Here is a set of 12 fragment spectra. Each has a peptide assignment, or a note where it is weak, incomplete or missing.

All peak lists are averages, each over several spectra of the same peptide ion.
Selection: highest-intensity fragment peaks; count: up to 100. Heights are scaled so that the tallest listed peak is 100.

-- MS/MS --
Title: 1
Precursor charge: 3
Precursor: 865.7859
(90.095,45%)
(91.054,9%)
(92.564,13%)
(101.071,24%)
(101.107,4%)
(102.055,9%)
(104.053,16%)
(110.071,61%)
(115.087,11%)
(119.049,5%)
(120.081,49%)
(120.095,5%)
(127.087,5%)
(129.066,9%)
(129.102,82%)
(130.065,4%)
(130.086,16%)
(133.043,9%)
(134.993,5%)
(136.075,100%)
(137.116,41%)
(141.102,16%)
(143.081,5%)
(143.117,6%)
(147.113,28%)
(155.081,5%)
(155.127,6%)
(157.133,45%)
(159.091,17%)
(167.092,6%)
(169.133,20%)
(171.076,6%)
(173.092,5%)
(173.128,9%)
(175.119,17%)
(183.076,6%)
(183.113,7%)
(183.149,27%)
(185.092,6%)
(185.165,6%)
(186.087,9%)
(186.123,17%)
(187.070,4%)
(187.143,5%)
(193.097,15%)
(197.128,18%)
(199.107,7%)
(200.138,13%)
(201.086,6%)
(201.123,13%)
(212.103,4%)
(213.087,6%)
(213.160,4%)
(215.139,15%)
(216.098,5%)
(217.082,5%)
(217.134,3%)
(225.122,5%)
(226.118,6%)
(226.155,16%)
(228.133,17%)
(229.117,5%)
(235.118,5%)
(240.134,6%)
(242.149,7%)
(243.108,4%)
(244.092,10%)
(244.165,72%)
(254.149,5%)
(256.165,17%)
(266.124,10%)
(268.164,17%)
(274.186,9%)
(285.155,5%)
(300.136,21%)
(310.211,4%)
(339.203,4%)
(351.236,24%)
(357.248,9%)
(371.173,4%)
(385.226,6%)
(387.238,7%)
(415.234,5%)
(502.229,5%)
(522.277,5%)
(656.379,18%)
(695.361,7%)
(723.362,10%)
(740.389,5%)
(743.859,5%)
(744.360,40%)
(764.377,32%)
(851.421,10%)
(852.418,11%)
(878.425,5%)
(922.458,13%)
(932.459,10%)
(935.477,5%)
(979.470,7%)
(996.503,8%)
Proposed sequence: ALAQAMHQAGKPLGFMCIAPAMLPK
ID confidence: 0.90
Mods: none
Molecular formula: C116H191N31O28S4
Monoisotopic mass: 2594.3358 Da
Bond coverage: 10 of 24
Peak identities: 129.102: y1-H2O | 244.165: y2 | 110.071: immonium H | 120.081: immonium F | 157.133: a2 | 147.113: y1 | 101.071: immonium Q | 300.136: int(PAM) | 656.379: y6 | 256.165: b3 | 268.164: int(PLG) | 226.155: y2-H2O | 130.086: y1-NH3 | 104.053: immonium M | 922.458: b9 | 852.418: b8 iso1 | 851.421: b8 | 723.362: b7 | 357.248: y3 | 979.470: b10 | 695.361: a7 | 240.134: int(APA) | 415.234: int(PLGF) | 878.425: b17++ | 371.173: int(APAM) | 101.107: immonium K

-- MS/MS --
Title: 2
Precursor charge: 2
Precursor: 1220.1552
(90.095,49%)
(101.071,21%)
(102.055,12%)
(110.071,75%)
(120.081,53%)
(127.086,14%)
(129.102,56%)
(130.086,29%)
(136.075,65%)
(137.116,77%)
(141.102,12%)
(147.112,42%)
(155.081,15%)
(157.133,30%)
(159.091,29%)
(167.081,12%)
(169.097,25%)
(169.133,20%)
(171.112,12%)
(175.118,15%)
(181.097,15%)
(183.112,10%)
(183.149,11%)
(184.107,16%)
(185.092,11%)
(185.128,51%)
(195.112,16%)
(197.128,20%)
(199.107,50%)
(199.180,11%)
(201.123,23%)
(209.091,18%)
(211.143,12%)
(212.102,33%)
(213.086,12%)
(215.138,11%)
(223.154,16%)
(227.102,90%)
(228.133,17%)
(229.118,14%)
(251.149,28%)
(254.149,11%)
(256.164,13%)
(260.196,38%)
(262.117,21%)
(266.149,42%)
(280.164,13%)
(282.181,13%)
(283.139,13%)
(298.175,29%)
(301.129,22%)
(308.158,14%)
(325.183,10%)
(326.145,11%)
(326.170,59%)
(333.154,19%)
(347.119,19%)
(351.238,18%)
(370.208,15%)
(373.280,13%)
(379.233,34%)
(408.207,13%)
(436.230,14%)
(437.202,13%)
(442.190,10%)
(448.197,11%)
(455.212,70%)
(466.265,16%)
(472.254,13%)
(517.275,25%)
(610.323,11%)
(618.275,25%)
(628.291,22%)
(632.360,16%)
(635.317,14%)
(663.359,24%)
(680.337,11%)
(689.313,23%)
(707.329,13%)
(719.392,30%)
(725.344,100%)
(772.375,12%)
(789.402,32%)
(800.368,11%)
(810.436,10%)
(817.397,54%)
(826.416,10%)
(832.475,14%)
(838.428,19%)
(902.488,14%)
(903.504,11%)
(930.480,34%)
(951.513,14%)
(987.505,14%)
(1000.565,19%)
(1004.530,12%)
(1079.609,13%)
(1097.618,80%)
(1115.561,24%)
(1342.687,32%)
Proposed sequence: ALANFYHLGQLNPPALSGSDILK
ID confidence: 0.99
Mods: none
Molecular formula: C112H175N29O32
Monoisotopic mass: 2438.2958 Da
Bond coverage: 18 of 22
Peak identities: 1097.618: y11 | 110.071: immonium H | 136.075: immonium Y | 129.102: y1-H2O | 817.397: b7 | 120.081: immonium F | 185.128: b2 | 266.149: int(PPA) | 147.112: y1 | 260.196: y2 | 379.233: int(PPAL) | 930.480: b8 | 789.402: a7 | 1342.687: b12 | 157.133: a2 | 719.392: y7 | 130.086: y1-NH3 | 517.275: b5 | 1115.561: b10 | 101.071: immonium Q | 1000.565: y10 | 347.119: int(SGSD) | 333.154: int(ANF) | 466.265: int(PPALS) | 632.360: y6 | 370.208: b4 | 436.230: int(HLGQ) | 987.505: b9 | 902.488: a8 | 832.475: y8 | 373.280: y3 | 256.164: b3 | 1079.609: y11-H2O | 282.181: int(PAL) | 800.368: b7-NH3 | 448.197: int(FYH) | 903.504: y9 | 680.337: b6 | 325.183: int(LNP)

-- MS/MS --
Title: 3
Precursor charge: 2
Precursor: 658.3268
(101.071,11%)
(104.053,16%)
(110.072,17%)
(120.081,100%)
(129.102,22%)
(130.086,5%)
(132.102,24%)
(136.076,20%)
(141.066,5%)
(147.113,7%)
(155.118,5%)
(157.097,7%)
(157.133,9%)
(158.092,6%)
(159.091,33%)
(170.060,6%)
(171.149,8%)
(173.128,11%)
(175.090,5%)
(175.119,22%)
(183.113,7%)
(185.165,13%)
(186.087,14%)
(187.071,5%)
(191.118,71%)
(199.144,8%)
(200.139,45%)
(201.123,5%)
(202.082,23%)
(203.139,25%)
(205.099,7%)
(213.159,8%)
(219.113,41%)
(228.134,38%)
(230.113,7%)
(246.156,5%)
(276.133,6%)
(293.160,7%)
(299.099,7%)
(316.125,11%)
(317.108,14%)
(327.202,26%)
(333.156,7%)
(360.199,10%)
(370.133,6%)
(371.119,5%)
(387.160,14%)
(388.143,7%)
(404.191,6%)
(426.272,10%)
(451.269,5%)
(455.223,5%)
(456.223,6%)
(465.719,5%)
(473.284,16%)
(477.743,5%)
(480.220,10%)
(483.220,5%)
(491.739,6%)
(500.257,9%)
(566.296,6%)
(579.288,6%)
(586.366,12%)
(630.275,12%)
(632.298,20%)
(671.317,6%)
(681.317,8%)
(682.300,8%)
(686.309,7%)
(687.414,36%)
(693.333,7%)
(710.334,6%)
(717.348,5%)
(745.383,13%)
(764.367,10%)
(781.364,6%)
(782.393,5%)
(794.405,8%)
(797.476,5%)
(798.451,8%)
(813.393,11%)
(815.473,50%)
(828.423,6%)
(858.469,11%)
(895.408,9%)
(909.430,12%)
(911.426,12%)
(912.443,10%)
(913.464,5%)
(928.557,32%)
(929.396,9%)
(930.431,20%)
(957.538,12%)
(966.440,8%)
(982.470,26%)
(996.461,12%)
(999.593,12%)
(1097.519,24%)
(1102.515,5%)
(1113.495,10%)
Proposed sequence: AFGQVAAHEAMAL
ID confidence: 0.99
Mods: none
Molecular formula: C58H90N16O17S
Monoisotopic mass: 1314.6391 Da
Bond coverage: 10 of 12
Peak identities: 120.081: immonium F | 191.118: a2 | 219.113: b2 | 982.470: b10 | 203.139: y2 | 1097.519: y11 | 132.102: y1 | 110.072: immonium H | 104.053: immonium M | 387.160: b4-NH3 | 911.426: b9 | 101.071: immonium Q | 813.393: y8 | 1113.495: b11 | 912.443: y9 | 333.156: int(FGQ) | 491.739: b10++ | 456.223: b9++ | 276.133: b3 | 404.191: b4 | 671.317: y6 | 782.393: b8 | 483.220: b10-NH3++

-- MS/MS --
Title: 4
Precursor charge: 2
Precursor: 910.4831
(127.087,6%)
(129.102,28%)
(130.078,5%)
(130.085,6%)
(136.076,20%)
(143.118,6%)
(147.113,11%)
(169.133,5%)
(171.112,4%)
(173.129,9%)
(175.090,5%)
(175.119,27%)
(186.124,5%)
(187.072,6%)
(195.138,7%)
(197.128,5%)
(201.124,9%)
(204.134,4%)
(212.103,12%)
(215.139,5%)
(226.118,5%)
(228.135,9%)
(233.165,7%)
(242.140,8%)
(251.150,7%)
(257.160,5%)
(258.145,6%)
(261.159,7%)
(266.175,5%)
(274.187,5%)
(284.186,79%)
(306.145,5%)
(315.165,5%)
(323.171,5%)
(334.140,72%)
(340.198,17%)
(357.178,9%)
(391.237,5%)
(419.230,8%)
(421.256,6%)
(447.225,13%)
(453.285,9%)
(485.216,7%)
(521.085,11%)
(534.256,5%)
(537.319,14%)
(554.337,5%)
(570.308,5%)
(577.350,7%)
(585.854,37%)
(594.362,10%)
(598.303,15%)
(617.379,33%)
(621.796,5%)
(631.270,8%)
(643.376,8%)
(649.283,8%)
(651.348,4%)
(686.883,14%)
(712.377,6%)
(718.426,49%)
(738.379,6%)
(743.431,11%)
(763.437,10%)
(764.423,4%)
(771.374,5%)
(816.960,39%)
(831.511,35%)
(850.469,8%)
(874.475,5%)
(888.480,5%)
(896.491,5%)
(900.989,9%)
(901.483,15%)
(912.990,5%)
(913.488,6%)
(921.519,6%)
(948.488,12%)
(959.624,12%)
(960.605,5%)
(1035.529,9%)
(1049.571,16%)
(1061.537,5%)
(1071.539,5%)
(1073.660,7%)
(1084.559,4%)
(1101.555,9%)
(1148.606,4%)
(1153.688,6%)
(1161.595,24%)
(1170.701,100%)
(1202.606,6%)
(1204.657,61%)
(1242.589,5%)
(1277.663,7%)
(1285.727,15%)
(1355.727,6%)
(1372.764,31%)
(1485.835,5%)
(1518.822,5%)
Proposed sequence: ADFLSDPN[Deamidated]KITPVFVR
ID confidence: 0.99
Mods: deamidation on N8
Molecular formula: C84H130N20O25
Monoisotopic mass: 1818.9516 Da
Bond coverage: 11 of 15
Peak identities: 334.140: b3 | 718.426: y6 | 831.511: y7 | 617.379: y5 | 175.119: y1 | 901.483: parent-H2O++ | 447.225: b4 | 649.283: b6 | 631.270: b6-H2O | 419.230: a4 | 421.256: y3 | 1355.727: y12-H2O | 187.072: b2 | 306.145: a3 | 534.256: b5 | 257.160: y2-NH3 | 274.187: y2

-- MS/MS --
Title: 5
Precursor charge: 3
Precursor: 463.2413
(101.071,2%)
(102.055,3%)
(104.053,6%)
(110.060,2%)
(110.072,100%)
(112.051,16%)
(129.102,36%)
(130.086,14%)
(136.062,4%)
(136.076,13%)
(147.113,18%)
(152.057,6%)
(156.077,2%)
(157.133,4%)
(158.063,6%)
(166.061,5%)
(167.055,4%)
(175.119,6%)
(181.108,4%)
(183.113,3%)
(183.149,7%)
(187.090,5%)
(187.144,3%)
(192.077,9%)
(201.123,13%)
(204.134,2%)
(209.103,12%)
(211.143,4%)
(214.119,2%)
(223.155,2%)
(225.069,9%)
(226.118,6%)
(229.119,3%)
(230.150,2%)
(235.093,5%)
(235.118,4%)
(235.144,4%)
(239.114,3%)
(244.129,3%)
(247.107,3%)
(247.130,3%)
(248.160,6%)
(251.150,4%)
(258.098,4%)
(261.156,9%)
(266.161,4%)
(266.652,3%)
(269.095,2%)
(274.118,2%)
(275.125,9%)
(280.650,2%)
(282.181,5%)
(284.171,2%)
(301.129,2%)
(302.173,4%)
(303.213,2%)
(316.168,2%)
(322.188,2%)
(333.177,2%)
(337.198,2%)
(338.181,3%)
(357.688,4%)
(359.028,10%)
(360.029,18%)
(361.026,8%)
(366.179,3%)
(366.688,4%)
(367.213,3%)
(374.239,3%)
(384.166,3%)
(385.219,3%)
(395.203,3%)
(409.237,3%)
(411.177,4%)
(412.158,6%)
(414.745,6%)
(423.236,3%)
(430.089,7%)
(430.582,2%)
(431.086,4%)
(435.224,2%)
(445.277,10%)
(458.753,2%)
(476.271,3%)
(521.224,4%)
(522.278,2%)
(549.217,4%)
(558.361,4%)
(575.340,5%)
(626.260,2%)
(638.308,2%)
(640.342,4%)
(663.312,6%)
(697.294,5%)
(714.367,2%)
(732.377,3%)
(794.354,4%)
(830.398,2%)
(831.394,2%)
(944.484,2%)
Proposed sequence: AHKPGS[Phospho]ATIALNK
ID confidence: 0.90
Also possible: AHKPGSAT[Phospho]IALNK (0.05)
Positional isomers that this scan does not fully resolve.
Mods: phosphorylation on S6
Molecular formula: C57H99N18O20P
Monoisotopic mass: 1386.7021 Da
Bond coverage: 7 of 12
Peak identities, assuming the first: 110.072: immonium H | 129.102: y1-H2O | 147.113: y1 | 130.086: y1-NH3 | 209.103: b2 | 445.277: y4 | 261.156: y2 | 558.361: y5 | 181.108: a2 | 374.239: y3 | 423.236: b9-H3PO4++ | 732.377: b8-H3PO4 | 244.129: y2-NH3 | 316.168: b7-H3PO4++ | 458.753: b10-H3PO4++ | 430.582: parent-H3PO4+++ | 280.650: b6-H3PO4++ | 337.198: b3

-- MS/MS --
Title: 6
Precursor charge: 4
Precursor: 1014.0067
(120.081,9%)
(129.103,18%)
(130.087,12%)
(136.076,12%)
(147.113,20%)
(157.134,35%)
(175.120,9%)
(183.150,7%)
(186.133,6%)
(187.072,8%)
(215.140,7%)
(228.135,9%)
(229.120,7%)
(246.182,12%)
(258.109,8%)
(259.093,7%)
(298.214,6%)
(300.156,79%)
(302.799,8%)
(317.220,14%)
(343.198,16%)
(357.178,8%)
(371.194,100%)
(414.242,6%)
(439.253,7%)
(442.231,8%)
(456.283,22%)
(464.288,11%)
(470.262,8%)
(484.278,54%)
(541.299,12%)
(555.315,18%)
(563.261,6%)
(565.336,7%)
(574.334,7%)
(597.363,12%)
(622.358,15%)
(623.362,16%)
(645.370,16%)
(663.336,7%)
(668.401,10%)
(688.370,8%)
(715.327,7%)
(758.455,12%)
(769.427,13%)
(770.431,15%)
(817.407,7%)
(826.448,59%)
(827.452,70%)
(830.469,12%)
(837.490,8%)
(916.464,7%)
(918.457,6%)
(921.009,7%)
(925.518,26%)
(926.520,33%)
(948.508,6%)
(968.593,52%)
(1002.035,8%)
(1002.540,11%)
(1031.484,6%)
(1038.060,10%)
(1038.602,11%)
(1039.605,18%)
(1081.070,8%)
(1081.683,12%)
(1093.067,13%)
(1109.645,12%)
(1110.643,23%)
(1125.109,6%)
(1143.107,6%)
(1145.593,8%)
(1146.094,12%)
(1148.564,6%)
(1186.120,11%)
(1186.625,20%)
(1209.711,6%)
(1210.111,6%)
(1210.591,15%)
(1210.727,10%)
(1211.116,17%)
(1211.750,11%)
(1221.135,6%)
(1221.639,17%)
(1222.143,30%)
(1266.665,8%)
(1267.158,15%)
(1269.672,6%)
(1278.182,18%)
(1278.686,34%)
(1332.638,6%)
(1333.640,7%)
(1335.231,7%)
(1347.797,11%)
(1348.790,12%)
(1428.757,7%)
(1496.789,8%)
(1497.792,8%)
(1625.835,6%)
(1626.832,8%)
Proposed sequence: AGVELAFETMVDSGIIEESAYYESLHELPLIAN[Deamidated]TIAR
ID confidence: 0.90
Mods: deamidation on N33
Molecular formula: C181H282N42O61S
Monoisotopic mass: 4051.9976 Da
Bond coverage: 16 of 36
Peak identities: 1267.158: y22++ | 1210.591: y21++ | 1146.094: y20++ | 597.363: y11-H2O++ | 136.076: immonium Y | 541.299: b6 | 830.469: y15-H2O++ | 1348.790: y12 | 1002.540: y17++ | 1038.060: y18++ | 120.081: immonium F | 228.135: b3 | 175.120: y1 | 470.262: b5 | 688.370: b7 | 357.178: b4 | 817.407: b8 | 921.009: y16++ | 1333.640: b13-H2O iso1 | 918.457: b9 | 1031.484: b10-H2O | 1332.638: b13-H2O | 1148.564: b11

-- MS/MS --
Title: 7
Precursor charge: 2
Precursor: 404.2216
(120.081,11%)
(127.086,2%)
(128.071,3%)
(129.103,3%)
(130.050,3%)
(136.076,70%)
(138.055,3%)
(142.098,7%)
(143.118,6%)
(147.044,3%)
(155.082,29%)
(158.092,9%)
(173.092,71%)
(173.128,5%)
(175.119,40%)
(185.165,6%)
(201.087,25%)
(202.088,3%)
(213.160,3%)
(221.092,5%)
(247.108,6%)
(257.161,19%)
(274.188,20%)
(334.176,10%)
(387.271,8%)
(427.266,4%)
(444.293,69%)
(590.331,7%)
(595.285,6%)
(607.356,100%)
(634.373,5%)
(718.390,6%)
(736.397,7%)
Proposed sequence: AEYGIVR
ID confidence: 0.99
Mods: none
Molecular formula: C36H58N10O11
Monoisotopic mass: 806.4287 Da
Bond coverage: 6 of 6
Peak identities: 607.356: y5 | 173.092: a2 | 136.076: immonium Y | 444.293: y4 | 175.119: y1 | 201.087: b2 | 274.188: y2 | 257.161: y2-NH3 | 334.176: int(YGI) | 158.092: y1-NH3 | 387.271: y3 | 590.331: y5-NH3 | 736.397: y6 | 185.165: int(IV-CO) | 718.390: y6-H2O | 221.092: int(YG) | 427.266: y4-NH3 | 202.088: b2 iso1 | 213.160: int(IV)

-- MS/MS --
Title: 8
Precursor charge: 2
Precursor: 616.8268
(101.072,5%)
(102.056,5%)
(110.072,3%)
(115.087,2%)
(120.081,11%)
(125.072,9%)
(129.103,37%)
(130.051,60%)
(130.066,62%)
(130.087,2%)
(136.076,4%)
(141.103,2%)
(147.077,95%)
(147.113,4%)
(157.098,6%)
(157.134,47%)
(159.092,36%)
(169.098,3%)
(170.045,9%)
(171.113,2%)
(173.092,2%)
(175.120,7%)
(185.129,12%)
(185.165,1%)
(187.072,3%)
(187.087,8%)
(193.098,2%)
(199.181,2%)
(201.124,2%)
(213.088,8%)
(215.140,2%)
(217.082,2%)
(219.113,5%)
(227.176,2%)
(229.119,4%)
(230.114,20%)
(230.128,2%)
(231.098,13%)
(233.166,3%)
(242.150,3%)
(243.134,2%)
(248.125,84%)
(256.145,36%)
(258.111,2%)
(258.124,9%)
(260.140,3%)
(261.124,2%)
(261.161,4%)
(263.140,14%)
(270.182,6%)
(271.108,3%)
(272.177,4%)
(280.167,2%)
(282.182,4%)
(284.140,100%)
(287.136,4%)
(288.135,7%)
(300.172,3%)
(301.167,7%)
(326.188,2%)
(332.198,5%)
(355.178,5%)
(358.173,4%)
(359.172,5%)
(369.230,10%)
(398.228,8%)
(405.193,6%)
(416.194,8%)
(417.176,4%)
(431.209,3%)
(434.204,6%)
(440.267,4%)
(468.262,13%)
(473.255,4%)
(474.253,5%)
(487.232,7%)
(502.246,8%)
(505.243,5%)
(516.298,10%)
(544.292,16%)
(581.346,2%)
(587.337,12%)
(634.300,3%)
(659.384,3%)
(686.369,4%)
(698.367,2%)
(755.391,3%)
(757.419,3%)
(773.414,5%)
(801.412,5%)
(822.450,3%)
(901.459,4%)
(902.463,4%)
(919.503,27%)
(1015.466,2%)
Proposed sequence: AIPWIFAWTQ
ID confidence: 0.99
Mods: none
Molecular formula: C63H85N13O13
Monoisotopic mass: 1231.6390 Da
Bond coverage: 8 of 9
Peak identities: 284.140: int(PW) | 147.077: y1 | 248.125: y2 | 130.051: y1-NH3 | 157.134: a2 | 159.092: immonium W | 256.145: int(PW-CO) | 230.114: y2-H2O | 544.292: int(PWIF) | 468.262: b4 | 231.098: y2-NH3 | 185.129: b2 | 120.081: immonium F | 258.124: int(AW) | 416.194: y3-H2O | 487.232: y4-H2O | 288.135: int(WT) | 405.193: int(FAW) | 434.204: y3 | 101.072: immonium Q | 801.412: int(PWIFAW) | 332.198: int(IFA) | 359.172: int(AWT) | 219.113: int(FA) | 505.243: y4 | 282.182: b3 | 272.177: int(WI-CO) | 261.161: int(IF) | 417.176: y3-NH3 | 440.267: a4 | 634.300: y5-H2O | 300.172: int(WI) | 260.140: int(WT-CO) | 233.166: int(IF-CO) | 230.128: int(AW-CO) | 581.346: b5

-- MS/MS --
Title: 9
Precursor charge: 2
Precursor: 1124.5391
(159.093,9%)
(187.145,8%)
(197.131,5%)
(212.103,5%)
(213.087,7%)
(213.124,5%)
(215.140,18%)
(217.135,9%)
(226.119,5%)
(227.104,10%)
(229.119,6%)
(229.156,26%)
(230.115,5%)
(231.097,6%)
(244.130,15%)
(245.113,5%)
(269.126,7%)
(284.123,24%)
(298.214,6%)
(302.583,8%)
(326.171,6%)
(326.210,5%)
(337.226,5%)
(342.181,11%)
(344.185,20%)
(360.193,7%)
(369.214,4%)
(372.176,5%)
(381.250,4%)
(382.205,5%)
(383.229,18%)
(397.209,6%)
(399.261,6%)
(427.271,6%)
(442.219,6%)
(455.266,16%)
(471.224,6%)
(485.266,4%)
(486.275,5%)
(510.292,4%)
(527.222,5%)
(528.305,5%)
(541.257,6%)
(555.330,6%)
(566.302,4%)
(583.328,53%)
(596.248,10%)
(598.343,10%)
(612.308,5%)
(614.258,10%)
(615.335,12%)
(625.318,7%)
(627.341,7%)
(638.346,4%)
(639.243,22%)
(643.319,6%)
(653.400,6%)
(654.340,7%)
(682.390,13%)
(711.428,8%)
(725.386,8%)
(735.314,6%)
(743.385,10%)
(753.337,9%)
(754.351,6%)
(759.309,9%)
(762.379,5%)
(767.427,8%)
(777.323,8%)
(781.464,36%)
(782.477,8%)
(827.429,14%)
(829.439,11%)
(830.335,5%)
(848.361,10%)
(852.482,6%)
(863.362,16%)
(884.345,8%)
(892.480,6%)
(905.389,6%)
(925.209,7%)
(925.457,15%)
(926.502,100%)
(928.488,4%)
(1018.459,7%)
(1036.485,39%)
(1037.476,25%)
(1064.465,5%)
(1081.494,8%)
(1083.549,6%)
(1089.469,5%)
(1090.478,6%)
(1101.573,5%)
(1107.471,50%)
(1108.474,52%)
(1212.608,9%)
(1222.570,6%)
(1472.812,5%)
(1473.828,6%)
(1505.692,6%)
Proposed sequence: ALLTESQPWWPADWGSYAGL
ID confidence: 0.90
Mods: none
Molecular formula: C107H146N24O30
Monoisotopic mass: 2247.0637 Da
Bond coverage: 7 of 19
Peak identities: 1036.485: y10 | 1037.476: y10 iso1 | 615.335: b6 | 743.385: b7 | 1212.608: b10 | 159.093: immonium W | 725.386: b7-H2O | 1018.459: y10-H2O | 399.261: b4 | 298.214: b3 | 1222.570: y11 | 1505.692: y13 | 528.305: b5 | 381.250: b4-H2O | 510.292: b5-H2O

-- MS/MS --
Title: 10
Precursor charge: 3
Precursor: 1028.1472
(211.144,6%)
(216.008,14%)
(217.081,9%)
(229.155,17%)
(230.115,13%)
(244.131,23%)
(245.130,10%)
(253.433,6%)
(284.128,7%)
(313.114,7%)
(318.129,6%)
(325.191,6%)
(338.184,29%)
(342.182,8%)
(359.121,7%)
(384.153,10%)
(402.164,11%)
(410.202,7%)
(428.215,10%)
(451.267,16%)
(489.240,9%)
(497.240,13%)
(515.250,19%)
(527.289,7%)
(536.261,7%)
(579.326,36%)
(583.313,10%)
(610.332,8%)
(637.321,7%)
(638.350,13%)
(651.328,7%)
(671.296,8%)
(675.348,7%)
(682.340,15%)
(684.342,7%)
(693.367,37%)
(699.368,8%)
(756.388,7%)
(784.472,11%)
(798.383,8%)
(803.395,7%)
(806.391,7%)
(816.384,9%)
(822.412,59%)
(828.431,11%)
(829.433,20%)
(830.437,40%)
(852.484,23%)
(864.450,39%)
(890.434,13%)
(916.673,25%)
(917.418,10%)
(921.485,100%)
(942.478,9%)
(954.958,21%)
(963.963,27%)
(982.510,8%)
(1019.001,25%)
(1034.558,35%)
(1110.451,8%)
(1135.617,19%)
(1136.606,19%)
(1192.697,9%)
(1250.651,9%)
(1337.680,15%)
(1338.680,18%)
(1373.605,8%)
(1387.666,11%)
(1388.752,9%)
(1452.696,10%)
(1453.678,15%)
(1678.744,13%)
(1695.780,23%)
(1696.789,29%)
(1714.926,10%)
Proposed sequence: ANDTLLAGGTMN[Deamidated]NLGGEDSDTIVENGAIYR
ID confidence: 0.60
Also possible: ANDTLLAGGTMNN[Deamidated]LGGEDSDTIVENGAIYR (0.40)
Positional isomers that this scan does not fully resolve.
Peak identities, assuming the first: 921.485: y8 | 822.412: y7 | 693.367: y6 | 579.326: y5 | 1034.558: y9 | 338.184: y2 | 1696.789: y16 iso1 | 1695.780: y16 | 1136.606: y10 iso1 | 515.250: b5 | 1135.617: y10 | 1338.680: y12 iso1 | 451.267: y3 | 1453.678: y13 iso1 | 682.340: b7-NH3 | 1337.680: y12 | 1678.744: y16-NH3 | 497.240: b5-H2O | 1387.666: b14 | 402.164: b4 | 1452.696: y13 | 384.153: b4-H2O | 1250.651: y11 | 217.081: int(DT) | 699.368: b7 | 342.182: int(NLGG) | 610.332: b6-H2O | 359.121: int(GGED) | 756.388: b8

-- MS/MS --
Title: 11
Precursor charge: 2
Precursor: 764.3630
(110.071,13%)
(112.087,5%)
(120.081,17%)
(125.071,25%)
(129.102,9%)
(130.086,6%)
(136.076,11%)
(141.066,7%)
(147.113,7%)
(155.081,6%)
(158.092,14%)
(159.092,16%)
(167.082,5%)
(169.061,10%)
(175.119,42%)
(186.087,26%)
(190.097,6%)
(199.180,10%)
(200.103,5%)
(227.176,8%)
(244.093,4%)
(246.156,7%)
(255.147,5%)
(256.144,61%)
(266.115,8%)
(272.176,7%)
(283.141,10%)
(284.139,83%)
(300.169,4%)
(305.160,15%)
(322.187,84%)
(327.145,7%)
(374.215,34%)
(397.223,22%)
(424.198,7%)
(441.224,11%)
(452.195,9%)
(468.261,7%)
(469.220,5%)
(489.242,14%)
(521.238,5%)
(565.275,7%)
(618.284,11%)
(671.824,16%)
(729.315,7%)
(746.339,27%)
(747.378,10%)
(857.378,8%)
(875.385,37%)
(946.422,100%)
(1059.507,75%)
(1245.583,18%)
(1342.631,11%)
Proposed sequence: ANPWLAEQEDQAR
ID confidence: 0.99
Mods: none
Molecular formula: C65H98N20O23
Monoisotopic mass: 1526.7114 Da
Bond coverage: 11 of 12
Peak identities: 946.422: y8 | 284.139: int(PW) | 1059.507: y9 | 256.144: int(PW-CO) | 175.119: y1 | 875.385: y7 | 374.215: y3 | 746.339: y6 | 186.087: b2 | 397.223: int(PWL) | 1245.583: y10 | 159.092: immonium W | 671.824: y11++ | 158.092: a2 | 489.242: y4 | 618.284: y5 | 1342.631: y11 | 441.224: a4 | 169.061: b2-NH3 | 283.141: b3 | 452.195: b4-NH3 | 857.378: y7-H2O | 266.115: b3-NH3 | 468.261: int(PWLA) | 565.275: b5-NH3 | 246.156: y2 | 272.176: int(WL-CO) | 729.315: y6-NH3 | 469.220: b4 | 255.147: a3 | 200.103: int(QA) | 112.087: immonium R-NH3 | 300.169: int(WL) | 244.093: int(DQ)

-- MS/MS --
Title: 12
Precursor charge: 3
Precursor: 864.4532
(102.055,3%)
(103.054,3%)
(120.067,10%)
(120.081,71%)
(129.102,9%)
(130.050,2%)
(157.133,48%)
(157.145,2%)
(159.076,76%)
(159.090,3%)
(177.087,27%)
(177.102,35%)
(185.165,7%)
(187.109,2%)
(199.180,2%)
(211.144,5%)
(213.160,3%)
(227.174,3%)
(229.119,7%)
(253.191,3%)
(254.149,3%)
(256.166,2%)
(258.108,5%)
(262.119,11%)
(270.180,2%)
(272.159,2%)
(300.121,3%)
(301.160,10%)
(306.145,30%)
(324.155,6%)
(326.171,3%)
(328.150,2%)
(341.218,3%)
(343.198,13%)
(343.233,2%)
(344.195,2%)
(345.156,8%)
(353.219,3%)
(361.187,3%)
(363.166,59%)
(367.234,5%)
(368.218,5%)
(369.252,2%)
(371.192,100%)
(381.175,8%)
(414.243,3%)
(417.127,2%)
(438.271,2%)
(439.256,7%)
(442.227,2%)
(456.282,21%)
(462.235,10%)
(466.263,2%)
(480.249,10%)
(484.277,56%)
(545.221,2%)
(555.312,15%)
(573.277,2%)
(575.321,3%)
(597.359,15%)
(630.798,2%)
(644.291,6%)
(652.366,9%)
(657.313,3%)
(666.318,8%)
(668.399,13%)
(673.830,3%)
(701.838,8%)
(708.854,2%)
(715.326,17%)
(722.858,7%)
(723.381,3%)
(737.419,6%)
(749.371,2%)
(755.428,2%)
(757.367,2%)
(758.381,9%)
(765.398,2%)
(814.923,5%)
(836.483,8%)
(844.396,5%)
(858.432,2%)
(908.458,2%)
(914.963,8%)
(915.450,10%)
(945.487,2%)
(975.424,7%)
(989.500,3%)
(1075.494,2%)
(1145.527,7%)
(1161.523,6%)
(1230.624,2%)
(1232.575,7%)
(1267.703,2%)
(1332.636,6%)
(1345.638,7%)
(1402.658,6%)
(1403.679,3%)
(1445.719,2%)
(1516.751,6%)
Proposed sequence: ALDAIIASVTESLKEGDDVALVGFGT
ID confidence: 0.90
Mods: none
Molecular formula: C114H187N27O41
Monoisotopic mass: 2590.3378 Da
Bond coverage: 11 of 25
Peak identities: 371.192: b4 | 159.076: y2-H2O | 120.081: immonium F | 363.166: y4-H2O | 484.277: b5 | 157.133: a2 | 306.145: y3-H2O | 177.087: y2 | 456.282: a5 | 597.359: b6 | 668.399: b7 | 343.198: a4 | 262.119: int(GFG) | 915.450: b18++ iso1 | 462.235: y5-H2O | 480.249: y5 | 120.067: y1 | 381.175: y4 | 836.483: b9-H2O | 914.963: b18++ | 185.165: int(LV-CO) | 229.119: int(LD) | 737.419: b8-H2O | 324.155: y3 | 361.187: int(VGFG) | 213.160: int(LV) | 341.218: int(ALVG) | 575.321: y6-H2O | 102.055: y1-H2O | 227.174: int(II) | 270.180: int(LVG) | 755.428: b8 | 187.109: int(SV) | 417.127: int(EGDD) | 466.263: b5-H2O | 272.159: a3 | 199.180: int(II-CO) | 369.252: int(AIIA) | 344.195: a4 iso1

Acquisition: Origin (species): Escherichia coli. Fragmentation technique: HCD.